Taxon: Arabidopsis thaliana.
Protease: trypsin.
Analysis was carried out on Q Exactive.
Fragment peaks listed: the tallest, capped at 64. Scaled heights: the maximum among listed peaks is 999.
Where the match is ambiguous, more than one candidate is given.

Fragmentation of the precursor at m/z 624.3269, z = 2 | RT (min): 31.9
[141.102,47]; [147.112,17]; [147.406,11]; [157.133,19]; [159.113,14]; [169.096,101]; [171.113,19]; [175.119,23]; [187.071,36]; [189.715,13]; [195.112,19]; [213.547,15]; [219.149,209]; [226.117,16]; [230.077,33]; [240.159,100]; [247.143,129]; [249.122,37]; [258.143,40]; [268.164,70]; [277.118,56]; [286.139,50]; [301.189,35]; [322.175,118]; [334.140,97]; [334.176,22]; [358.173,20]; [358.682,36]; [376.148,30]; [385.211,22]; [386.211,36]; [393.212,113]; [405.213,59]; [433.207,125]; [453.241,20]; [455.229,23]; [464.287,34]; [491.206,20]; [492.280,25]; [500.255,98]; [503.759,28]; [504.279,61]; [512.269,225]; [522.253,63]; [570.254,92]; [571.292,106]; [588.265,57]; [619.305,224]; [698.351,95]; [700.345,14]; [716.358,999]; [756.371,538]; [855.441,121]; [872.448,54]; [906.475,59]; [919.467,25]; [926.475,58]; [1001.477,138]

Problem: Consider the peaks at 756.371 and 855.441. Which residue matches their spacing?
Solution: The residue mass of valine (V) is 99.068, which matches the gap of 99.070.

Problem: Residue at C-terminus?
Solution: That is arginine (R).

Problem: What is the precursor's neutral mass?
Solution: With 1.00728 as the proton mass, (m/z − 1.00728) × 2 = 1246.639 Da.

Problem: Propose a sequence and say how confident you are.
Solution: [-17.0265]-QIPAVGQAGGPNR
Posterior probability: 99%

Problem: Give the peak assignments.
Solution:
* 175.119 = y1
* 268.164 = int. PAV
* 322.175 = b3
* 386.211 = y3
* 393.212 = b4
* 453.241 = int. PAVGQ
* 455.229 = y10-NH3++
* 464.287 = a5
* 492.280 = b5
* 500.255 = y5
* 503.759 = y11-NH3++
* 512.269 = y11++
* 571.292 = y6
* 756.371 = y8
* 855.441 = y9
* 926.475 = y10
Another precursor seems to contribute: VFEGVPPPYDK, charge 2, m/z 624.32; its peaks: y1 147.112, b2 247.143, b4 433.207, y4 522.253, y5 619.305, y6 716.358, y8 872.448